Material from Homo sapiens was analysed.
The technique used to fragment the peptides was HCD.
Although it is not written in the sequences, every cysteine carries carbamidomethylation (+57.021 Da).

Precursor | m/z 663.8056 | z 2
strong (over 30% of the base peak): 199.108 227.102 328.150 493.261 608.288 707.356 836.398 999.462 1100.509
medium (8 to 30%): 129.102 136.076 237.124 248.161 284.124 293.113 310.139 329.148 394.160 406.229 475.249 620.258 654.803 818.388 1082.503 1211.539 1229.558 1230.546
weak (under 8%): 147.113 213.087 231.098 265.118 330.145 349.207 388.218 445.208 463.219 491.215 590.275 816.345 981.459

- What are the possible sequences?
  PETYEVDSGTTK
Conf.: secure

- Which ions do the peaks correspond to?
  147.113: y1 | 248.161: y2 | 349.207: y3 | 406.229: y4 | 493.261: y5 | 608.288: y6 | 707.356: y7 | 836.398: y8 | 999.462: y9 | 1100.509: y10 | 1229.558: y11 | 227.102: b2 | 328.150: b3 | 491.215: b4 | 620.258: b5 | 129.102: y1-H2O | 388.218: y4-H2O | 475.249: y5-H2O | 590.275: y6-H2O | 818.388: y8-H2O | 981.459: y9-H2O | 1082.503: y10-H2O | 1211.539: y11-H2O | 310.139: b3-H2O | 816.345: b7-H2O | 199.108: a2 | 463.219: a4 | 654.803: precursor-H2O^2 | 213.087: int(ET-H2O) | 231.098: int(ET) | 237.124: int(TY-CO) | 265.118: int(TY) | 293.113: int(YE) | 394.160: int(ETY) | 136.076: imm Y

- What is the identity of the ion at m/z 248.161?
  m/z 248.161 is identified as y2, representing the last 2 residues (TK), charge 1+.